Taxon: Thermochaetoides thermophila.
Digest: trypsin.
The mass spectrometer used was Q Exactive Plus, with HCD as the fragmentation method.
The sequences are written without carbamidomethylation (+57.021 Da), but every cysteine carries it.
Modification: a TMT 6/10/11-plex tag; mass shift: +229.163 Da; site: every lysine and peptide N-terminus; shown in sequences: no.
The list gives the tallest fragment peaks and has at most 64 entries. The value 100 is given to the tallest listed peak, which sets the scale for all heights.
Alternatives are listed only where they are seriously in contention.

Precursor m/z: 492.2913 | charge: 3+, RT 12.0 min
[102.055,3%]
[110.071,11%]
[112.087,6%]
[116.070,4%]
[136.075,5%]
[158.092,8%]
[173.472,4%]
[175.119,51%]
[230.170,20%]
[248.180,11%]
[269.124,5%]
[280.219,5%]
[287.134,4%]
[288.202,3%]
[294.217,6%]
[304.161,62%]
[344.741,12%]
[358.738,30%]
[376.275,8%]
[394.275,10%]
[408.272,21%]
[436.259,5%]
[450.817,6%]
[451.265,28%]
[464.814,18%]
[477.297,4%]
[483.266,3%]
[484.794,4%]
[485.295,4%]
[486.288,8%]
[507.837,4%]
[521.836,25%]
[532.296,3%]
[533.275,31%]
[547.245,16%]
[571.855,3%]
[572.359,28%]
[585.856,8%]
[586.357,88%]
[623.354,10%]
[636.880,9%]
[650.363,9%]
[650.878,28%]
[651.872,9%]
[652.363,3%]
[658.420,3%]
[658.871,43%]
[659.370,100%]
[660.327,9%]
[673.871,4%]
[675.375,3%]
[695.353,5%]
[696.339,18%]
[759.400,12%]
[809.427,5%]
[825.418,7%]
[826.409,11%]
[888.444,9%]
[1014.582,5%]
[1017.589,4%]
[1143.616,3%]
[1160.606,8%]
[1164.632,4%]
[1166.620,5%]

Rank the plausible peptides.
{"KEVLGGEER": "99%"}

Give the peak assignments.
102.055 imm E | 112.087 imm R-NH3 | 158.092 y1-NH3+ | 175.119 y1+ | 230.170 intact tag | 287.134 y2-NH3+ | 294.217 b1++ | 304.161 y2+ | 358.738 b2++ | 408.272 b3++ | 464.814 b4++ | 486.288 precursor-H2O+++ | 521.836 b6++ | 547.245 y5+ | 586.357 b7++ | 650.878 b8++ | 660.327 y6+ | 759.400 y7+ | 888.444 y8+